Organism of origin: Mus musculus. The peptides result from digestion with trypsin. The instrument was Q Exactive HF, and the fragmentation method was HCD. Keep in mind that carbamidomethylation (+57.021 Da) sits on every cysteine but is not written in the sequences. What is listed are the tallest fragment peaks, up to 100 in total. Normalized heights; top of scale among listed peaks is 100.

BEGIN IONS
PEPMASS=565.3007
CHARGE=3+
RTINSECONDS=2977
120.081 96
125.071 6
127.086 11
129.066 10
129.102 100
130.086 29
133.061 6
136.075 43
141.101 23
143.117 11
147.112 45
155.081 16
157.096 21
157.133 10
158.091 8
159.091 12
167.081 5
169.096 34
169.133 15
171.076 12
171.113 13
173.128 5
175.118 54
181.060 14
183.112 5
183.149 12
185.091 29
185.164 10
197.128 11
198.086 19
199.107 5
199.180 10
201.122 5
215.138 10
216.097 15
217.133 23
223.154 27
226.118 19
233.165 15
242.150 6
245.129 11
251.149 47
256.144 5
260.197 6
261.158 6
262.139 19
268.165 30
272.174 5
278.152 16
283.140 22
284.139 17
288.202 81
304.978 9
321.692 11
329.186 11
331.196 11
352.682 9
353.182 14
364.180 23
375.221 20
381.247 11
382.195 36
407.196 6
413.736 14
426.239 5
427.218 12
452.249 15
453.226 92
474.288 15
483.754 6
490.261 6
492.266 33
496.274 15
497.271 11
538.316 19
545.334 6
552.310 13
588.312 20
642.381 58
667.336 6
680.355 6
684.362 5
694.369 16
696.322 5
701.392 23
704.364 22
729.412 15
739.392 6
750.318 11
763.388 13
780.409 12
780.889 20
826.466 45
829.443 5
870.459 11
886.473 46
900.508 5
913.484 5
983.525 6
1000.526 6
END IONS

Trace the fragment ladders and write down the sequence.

The precursor has m/z 565.3007 and charge 3+, which gives a neutral mass of 1692.880 Da.

In the y series, reading runs from the C-terminus and begins at water plus a proton (19.018):
y1 147.112: +128.094 = K
y2 262.139: +115.027 = D
y3 375.221: +113.082 = L/I
y4 474.288: +99.067 = V
y5 545.334: +71.046 = A
y6 642.381: +97.047 = P
y7 729.412: +87.031 = S
y8 826.466: +97.054 = P
y9 913.484: +87.018 = S
y10 1000.526: +87.042 = S
Remainder from the last y ion to MH+: 693.36 = a gap, not read here

Take a proton (1.007) as the start and read the b series from the N-terminus:
b2 251.149: +250.142 = a gap (could be H + L/I, in either order)
b3 382.195: +131.046 = M
b4 453.226: +71.031 = A
b6 694.369: +241.143 = a gap (could be L/I + Q, in either order)

Reading, N- to C-terminus: [250.142]MA[241.143]SSPSPAVLDK (unresolved stretches are given as masses). L is written for L/I.

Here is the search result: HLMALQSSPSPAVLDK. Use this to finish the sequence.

250.142: HL, 250.143 by calculation
241.143: LQ, 241.143 by calculation
The peptide's calculated mass is 1692.887 Da.

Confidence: 99%
Matched peaks:
129.102,y1-18
130.086,y1-17
147.112,y1
223.154,a2
251.149,b2
262.139,y2
268.165,PAV internal
321.692,y6^2
353.182,PSPA internal
364.180,b3-18
375.221,y3
381.247,PAVL internal
382.195,b3
413.736,y8^2
452.249,PSPAV internal
453.226,b4
474.288,y4
496.274,PAVLD internal
545.334,y5
642.381,y6
694.369,b6
729.412,y7
763.388,b7-18
826.466,y8
913.484,y9
1000.526,y10
Looks chimeric with: FPGQLNADLR [z=2] - y1 175.118, b2 245.129, y2 288.202, y5 588.312, y6 701.392, y8 886.473, y9 983.525